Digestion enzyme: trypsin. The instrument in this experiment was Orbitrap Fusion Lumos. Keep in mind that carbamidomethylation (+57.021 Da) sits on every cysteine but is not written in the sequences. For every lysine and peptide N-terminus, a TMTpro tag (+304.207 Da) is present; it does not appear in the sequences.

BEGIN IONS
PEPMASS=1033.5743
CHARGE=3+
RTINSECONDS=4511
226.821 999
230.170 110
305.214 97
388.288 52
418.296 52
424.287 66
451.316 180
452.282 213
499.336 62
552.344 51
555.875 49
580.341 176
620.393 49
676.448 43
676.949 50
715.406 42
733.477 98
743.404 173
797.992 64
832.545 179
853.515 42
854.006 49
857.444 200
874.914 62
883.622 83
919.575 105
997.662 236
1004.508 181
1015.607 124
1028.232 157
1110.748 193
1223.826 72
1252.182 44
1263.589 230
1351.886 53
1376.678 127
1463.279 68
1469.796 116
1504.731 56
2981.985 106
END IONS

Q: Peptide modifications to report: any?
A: The answer is no.

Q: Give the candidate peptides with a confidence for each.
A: FQYNFGSDIQNEQIINKK
Probability: 0.99

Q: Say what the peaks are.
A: intact tag (305.214); a1 (424.287); y1 (451.316); b1 (452.282); y3^2 (499.336); a2 (552.344); y4^2 (555.875); b2 (580.341); y6^2 (676.448); y6^2 M+1 (676.949); a3 (715.406); b3 (743.404); y8^2 (797.992); y9-NH3^2 (853.515); b4 (857.444); y2 (883.622); y3 (997.662); b5 (1004.508); y4 (1110.748); y5 (1223.826); b8 (1263.589); y6 (1351.886); b9 (1376.678); b10 (1504.731)

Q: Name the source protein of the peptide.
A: Outer membrane efflux protein (tolC, Q6MP65), residues 362 to 379.